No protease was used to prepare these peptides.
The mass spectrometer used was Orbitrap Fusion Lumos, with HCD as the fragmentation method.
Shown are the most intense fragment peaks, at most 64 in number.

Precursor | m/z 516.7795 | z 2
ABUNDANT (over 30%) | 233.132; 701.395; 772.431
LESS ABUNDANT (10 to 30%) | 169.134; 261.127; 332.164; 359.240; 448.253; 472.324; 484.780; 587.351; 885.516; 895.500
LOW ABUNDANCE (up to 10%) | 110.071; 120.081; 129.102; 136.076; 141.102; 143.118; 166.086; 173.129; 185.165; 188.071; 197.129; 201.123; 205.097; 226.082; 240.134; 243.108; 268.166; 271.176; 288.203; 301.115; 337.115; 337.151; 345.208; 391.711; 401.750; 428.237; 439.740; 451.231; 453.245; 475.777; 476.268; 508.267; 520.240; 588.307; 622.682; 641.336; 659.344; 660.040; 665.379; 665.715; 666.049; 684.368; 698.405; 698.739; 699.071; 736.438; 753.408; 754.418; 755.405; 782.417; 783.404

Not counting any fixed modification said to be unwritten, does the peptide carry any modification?
Yes, this peptide carries oxidation on M1.

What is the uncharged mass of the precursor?
1031.544 Da, found by subtracting 1.00728 from the m/z and multiplying the difference by 2.

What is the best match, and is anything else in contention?
M[Oxidation]LANDIARL
How sure: 99%

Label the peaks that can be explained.
288.203 y2 +RL; 359.240 y3 +A; 472.324 y4 +I; 587.351 y5 +D; 701.395 y6 +N; 772.431 y7 +A; 885.516 y8 +L; 261.127 b2 +M[Oxidation]L; 332.164 b3 +A; 451.231 b8++; 271.176 y2-NH3; 684.368 y6-NH3; 754.418 y7-H2O; 755.405 y7-NH3; 197.129 b2-CH4SO; 268.166 b3-CH4SO; 233.132 a2; 484.780 precursor-CH4SO++; 508.267 precursor-NH3++; 301.115 int. AND